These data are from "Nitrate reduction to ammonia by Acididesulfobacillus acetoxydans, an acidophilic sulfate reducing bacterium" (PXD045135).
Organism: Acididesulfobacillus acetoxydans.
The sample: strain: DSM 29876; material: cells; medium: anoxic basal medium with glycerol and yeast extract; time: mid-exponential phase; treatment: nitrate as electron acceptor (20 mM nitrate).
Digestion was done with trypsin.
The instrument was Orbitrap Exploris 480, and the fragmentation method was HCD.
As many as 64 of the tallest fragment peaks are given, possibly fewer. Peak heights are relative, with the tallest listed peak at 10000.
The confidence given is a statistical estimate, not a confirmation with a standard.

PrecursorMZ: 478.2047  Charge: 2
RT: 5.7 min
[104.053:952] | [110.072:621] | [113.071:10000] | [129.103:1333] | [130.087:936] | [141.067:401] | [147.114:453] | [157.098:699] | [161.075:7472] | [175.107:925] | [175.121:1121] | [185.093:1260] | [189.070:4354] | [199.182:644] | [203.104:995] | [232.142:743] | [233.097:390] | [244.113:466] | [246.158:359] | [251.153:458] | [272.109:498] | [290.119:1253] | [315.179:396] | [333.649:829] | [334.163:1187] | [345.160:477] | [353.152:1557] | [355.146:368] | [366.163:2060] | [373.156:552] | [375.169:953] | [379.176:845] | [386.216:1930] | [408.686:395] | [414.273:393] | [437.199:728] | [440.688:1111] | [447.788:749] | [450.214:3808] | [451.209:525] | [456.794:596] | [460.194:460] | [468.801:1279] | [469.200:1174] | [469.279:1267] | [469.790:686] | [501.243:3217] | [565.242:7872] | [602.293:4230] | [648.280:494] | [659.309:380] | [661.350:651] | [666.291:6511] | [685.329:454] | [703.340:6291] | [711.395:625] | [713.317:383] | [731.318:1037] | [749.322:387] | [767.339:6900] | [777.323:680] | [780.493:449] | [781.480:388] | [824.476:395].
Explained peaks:
  175.12 y1 +R
  232.14 y2 +G
  379.18 y3 +M(ox)
  450.21 y4 +A
  565.24 y5 +D
  666.29 y6 +T
  333.65 y6²⁺
  767.34 y7 +T
  189.07 b2 +GM
  290.12 b3 +T
  315.18 y3-CH4SO
  386.22 y4-CH4SO
  501.24 y5-CH4SO
  602.29 y6-CH4SO
  648.28 y6-H2O
  703.34 y7-CH4SO
  749.32 y7-H2O
  375.17 y7-H2O²⁺
  440.69 y8-H2O²⁺
  272.11 b3-H2O
  373.16 b4-H2O
  161.08 a2
  469.20 precursor-H2O²⁺
  175.11 int. TT-CO
  185.09 int. TT-H2O
  203.10 int. TT
  233.10 int. MT
  104.05 imm M
Top candidate: GMTTDAM(ox)GR, 0.99
Mods: oxidation on M7
Formula: C35H62N12O15S2
Matched intensity: 66%
From protein: Serine hydroxymethyltransferase (glyA, A0A8S0W6D0)
Position in protein: 371-379
Organism: Acididesulfobacillus acetoxydans
Order not shown by the fragments: G1-M2